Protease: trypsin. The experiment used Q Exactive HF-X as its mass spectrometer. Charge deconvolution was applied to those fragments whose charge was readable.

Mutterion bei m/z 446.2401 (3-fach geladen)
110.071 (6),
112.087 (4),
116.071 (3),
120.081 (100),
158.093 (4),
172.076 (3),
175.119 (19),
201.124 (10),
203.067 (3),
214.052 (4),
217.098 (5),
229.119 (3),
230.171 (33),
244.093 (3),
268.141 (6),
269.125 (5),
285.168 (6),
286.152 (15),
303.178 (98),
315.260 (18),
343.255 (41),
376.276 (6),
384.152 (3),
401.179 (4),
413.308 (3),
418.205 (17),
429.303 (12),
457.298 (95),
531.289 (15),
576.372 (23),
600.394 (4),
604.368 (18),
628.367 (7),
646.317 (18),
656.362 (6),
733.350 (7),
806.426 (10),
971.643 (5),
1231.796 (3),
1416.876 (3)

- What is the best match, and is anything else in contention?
  1. [+229.1629]-INFSDLDQR, probability 99%

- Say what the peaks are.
  120.081 = immonium F, 303.178 = y2, 457.298 = b2, 343.255 = b1, 230.171 = whole tag, 576.372 = a3, 175.119 = y1, 604.368 = b3, 315.260 = a1, 646.317 = y5, 418.205 = y3, 286.152 = y2-NH3, 531.289 = y4, 429.303 = a2, 806.426 = b5, 201.124 = internal DL-CO, 733.350 = y6, 285.168 = y2-H2O, 158.093 = y1-NH3, 401.179 = y3-NH3, 112.087 = immonium R-NH3, 203.067 = internal SD, 244.093 = internal DQ, 229.119 = internal DL